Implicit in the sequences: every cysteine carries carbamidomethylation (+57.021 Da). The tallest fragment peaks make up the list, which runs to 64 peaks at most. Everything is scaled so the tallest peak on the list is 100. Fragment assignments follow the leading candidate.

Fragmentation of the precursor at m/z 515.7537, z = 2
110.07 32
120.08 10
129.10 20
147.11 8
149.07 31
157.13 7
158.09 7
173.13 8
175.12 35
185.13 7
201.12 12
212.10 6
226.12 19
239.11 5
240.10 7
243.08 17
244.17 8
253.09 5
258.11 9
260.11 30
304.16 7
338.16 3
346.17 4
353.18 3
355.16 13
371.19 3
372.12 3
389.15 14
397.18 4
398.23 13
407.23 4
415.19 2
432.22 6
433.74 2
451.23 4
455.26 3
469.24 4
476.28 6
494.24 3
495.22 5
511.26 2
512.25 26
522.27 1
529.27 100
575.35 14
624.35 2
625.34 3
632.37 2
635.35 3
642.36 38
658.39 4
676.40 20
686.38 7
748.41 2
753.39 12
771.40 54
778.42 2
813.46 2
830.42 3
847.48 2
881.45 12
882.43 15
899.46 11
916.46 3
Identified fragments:
175.12	y1
304.16	y2
432.22	y3
529.27	y4
642.36	y5
771.40	y6
899.46	y7
260.11	b2
389.15	b3
158.09	y1-NH3
415.19	y3-NH3
511.26	y4-H2O
512.25	y4-NH3
624.35	y5-H2O
753.39	y6-H2O
881.45	y7-H2O
882.43	y7-NH3
243.08	b2-NH3
372.12	b3-NH3
226.12	int(PQ)
240.10	int(QE-H2O)
258.11	int(QE)
353.18	int(QEL-H2O)
355.16	int(PQE)
371.19	int(QEL)
Rank 1: MQELPQER - 99%
PTMs: none
Chemical formula: C42H71N13O15S
Calculated mass: 1029.4913 Da
Precursor error: +1.5 ppm
Bond coverage: 7 of 7
Source protein: Long-chain specific acyl-CoA dehydrogenase, mitochondrial (Acadl, P51174)
Species: Mus musculus
Neutral mass: 1029.493 Da
Order not shown by the fragments: none

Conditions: The analysed material came from Mus musculus. Sample details: material: small intestine-derived extracellular vesicles; treatment: high-fat diet; extract: ultracentrifugation and sucrose cushion EV pellet. Proteolytic enzyme: trypsin. Tandem mass spectra were obtained on Q Exactive HF.